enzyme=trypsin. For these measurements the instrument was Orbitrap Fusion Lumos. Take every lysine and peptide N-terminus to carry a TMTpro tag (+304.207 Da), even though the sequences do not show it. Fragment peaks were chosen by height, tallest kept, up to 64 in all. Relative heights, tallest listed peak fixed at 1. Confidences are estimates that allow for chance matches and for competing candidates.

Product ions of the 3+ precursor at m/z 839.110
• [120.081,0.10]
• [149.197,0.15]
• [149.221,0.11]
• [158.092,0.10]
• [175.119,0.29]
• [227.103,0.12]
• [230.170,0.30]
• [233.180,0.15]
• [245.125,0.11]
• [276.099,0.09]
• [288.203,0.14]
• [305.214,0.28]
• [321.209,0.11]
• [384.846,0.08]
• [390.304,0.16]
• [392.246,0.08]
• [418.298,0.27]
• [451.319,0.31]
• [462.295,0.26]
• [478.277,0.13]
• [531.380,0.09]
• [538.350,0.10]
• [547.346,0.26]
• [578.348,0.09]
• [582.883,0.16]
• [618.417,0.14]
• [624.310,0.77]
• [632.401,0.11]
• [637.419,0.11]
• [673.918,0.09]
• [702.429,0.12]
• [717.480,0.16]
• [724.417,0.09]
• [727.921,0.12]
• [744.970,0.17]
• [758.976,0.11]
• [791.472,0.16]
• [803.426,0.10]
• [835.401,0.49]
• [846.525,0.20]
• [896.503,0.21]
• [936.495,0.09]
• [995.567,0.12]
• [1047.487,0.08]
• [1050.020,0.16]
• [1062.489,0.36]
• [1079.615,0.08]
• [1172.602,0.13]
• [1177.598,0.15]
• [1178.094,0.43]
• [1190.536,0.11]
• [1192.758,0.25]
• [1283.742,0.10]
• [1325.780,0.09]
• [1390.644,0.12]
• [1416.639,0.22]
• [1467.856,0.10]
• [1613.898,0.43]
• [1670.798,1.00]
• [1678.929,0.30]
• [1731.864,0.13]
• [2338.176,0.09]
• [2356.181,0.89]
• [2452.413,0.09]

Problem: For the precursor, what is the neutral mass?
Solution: Take the m/z, subtract 1.00728, multiply what remains by 3, and you get 2514.308 Da.

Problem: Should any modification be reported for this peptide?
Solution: No, there is none to report.

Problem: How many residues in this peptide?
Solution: A total of 19 residues.

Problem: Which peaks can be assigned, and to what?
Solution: {"175.119": "y1", "624.310": "y5", "1062.489": "y9", "1190.536": "y10", "1416.639": "y12", "835.401": "y14(2+)", "418.298": "b1", "531.380": "b2", "618.417": "b3", "717.480": "b4", "846.525": "b5", "1325.780": "b9", "158.092": "y1-NH3", "245.125": "y2-NH3", "390.304": "a1", "120.081": "Imm-F", "305.214": "tag ion"}

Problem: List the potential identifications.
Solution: {"LISVEPRPEQPEPDFQSSR": "high"}

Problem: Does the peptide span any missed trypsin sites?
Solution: None were missed.

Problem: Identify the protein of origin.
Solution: Unconventional myosin-Ig (Myo1g, Q5SUA5), residues 996 to 1014.

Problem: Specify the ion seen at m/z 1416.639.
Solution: m/z 1416.639 represents y12, namely the last 12 residues (PEQPEPDFQSSR), charge 1+.